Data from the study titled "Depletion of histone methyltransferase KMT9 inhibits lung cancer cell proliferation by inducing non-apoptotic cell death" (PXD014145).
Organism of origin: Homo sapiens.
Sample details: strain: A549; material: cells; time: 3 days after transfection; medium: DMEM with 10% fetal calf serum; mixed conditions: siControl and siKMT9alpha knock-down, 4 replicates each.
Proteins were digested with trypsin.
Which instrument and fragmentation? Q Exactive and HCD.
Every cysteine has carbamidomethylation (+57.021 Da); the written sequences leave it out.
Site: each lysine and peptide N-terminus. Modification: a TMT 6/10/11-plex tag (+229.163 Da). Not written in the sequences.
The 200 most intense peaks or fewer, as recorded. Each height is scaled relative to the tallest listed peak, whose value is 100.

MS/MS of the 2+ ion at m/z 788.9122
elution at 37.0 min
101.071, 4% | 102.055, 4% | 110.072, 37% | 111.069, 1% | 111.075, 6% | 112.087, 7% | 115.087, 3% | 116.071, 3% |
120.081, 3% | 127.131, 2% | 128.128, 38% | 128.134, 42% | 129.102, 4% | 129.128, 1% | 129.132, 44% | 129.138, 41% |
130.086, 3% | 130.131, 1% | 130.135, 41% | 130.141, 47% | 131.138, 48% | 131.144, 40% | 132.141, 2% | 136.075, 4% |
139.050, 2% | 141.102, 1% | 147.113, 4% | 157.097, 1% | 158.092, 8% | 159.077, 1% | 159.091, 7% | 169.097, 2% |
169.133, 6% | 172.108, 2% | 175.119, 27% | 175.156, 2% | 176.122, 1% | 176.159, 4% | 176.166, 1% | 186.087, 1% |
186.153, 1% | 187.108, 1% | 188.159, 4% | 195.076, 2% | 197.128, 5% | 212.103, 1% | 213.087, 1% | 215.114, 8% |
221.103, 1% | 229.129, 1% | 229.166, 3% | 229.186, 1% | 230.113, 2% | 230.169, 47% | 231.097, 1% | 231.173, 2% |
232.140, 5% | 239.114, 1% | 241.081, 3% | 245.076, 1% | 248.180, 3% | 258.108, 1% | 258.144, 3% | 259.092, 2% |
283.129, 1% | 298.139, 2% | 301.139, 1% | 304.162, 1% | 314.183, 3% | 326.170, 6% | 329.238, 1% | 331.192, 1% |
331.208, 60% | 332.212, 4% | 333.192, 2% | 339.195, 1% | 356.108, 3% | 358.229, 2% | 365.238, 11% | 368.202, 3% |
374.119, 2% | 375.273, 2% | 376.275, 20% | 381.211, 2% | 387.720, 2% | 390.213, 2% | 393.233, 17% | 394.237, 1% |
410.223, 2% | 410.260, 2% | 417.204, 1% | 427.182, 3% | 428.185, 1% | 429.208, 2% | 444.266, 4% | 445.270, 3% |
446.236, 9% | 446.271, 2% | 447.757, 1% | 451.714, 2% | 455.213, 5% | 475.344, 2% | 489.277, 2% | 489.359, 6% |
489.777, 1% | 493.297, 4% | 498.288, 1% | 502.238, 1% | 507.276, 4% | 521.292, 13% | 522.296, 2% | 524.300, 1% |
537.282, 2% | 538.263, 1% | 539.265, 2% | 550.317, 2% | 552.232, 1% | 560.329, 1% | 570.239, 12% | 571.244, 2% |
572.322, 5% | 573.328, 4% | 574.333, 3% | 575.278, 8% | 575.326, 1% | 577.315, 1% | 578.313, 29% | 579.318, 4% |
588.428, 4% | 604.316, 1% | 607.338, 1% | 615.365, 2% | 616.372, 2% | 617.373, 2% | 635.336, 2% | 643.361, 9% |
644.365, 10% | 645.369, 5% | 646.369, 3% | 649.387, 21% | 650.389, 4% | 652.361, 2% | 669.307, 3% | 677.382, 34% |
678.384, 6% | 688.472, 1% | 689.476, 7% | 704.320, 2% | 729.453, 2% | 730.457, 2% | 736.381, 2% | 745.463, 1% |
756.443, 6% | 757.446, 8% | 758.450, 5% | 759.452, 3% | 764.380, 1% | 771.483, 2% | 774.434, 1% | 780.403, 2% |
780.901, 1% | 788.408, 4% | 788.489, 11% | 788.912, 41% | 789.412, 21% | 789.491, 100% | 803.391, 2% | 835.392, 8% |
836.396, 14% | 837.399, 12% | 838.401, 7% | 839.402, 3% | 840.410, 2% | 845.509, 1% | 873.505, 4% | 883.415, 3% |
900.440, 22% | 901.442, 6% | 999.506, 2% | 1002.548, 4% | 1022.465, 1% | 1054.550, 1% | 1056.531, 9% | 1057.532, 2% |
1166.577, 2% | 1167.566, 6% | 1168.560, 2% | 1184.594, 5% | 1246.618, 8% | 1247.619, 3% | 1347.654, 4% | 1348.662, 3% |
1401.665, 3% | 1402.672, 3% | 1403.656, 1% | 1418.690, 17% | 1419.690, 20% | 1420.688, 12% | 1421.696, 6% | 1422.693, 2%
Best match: YQGVPVEEDVGR
Assignment confidence: confident, 99%
Mods: only the fixed ones; Formula: C66[13C]4H110N17[15N]O23; Calculated monoisotopic mass: 1575.8096 Da; Mass error: +0.2 ppm; Intensity explained: 63%; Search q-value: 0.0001
Fragment assignments: 101.071 (Imm-Q), 102.055 (Imm-E), 112.087 (Imm-R-NH3), 127.131 (reporter ion), 128.128 (reporter ion), 128.134 (reporter ion), 129.102 (internal-GV-CO), 129.128 (reporter ion), 129.132 (reporter ion), 129.138 (reporter ion), 130.131 (reporter ion), 130.135 (reporter ion), 130.141 (reporter ion), 131.138 (reporter ion), 131.144 (reporter ion), 132.141 (reporter ion 13C), 136.075 (Imm-Y), 157.097 (internal-GV), 158.092 (y1-NH3), 169.133 (internal-VP-CO), 175.119 (y1), 176.122 (y1 13C), 186.087 (internal-QG), 197.128 (internal-VP), 215.114 (y2-NH3), 230.169 (intact tag), 231.097 (internal-EE-CO), 231.173 (intact tag 13C), 232.140 (y2), 241.081 (internal-EE-H2O), 245.076 (internal-ED), 259.092 (internal-EE), 314.183 (y3-NH3), 326.170 (internal-PVE), 331.208 (y3), 332.212 (y3 13C), 356.108 (internal-EED-H2O), 365.238 (a1), 374.119 (internal-EED), 393.233 (b1), 394.237 (b1 13C), 429.208 (y4-NH3), 446.236 (y4), 455.213 (internal-PVEE), 493.297 (a2), 521.292 (b2), 522.296 (b2 13C), 550.317 (a3), 570.239 (internal-PVEED), 571.244 (internal-PVEED 13C), 575.278 (y5), 578.313 (b3), 579.318 (b3 13C), 649.387 (a4), 650.389 (a4 13C), 669.307 (internal-PVEEDV), 677.382 (b4), 678.384 (b4 13C), 704.320 (y6), 774.434 (b5), 780.403 (prec-NH3^2+), 780.901 (prec-NH3^2+ 13C), 788.912 (prec^2+), 789.412 (prec^2+ 13C), 803.391 (y7), 845.509 (a6), 873.505 (b6), 883.415 (y8-NH3), 900.440 (y8), 901.442 (y8 13C), 999.506 (y9), 1002.548 (b7), 1056.531 (y10), 1057.532 (y10 13C), 1166.577 (y11-H2O), 1167.566 (y11-NH3), 1168.560 (y11-NH3 13C), 1184.594 (y11), 1246.618 (b9), 1247.619 (b9 13C)